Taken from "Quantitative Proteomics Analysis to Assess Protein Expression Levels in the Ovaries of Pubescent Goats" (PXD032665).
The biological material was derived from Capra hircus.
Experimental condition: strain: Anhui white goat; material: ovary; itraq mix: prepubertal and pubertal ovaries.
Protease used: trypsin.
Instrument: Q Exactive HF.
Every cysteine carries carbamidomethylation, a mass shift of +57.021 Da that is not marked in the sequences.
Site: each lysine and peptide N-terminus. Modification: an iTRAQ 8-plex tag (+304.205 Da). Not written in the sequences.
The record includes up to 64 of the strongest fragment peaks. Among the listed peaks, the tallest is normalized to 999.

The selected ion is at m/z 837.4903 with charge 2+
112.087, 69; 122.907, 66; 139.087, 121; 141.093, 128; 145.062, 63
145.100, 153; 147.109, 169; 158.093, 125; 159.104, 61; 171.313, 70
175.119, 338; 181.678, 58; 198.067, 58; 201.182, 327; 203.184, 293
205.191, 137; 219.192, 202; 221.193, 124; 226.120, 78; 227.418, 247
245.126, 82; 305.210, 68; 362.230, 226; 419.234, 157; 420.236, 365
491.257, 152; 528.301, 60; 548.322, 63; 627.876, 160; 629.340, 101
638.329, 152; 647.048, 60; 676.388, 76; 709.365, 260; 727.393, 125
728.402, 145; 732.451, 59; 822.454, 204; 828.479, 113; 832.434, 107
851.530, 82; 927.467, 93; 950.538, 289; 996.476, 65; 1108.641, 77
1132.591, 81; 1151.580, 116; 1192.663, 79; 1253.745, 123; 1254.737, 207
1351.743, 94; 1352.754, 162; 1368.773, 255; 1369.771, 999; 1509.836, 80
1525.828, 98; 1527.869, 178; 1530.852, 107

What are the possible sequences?
1. DKLAFTQSR - 0.99

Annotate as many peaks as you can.
112.09  immonium R-NH3
158.09  y1-NH3
175.12  y1
245.13  y2-NH3
420.24  b1
491.26  y4
627.88  y8 2+
638.33  y5
709.37  y6
822.45  y7
828.48  precursor-H2O 2+
1254.74  y8

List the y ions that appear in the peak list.
y1, y4, y5, y6, y7 and y8.

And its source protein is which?
Laminin subunit alpha-4 (LAMA4, A0A452FAG1), residues 1039 to 1047.

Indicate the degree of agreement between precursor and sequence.
Calculated m/z: 837.4934; error: -3.7 ppm.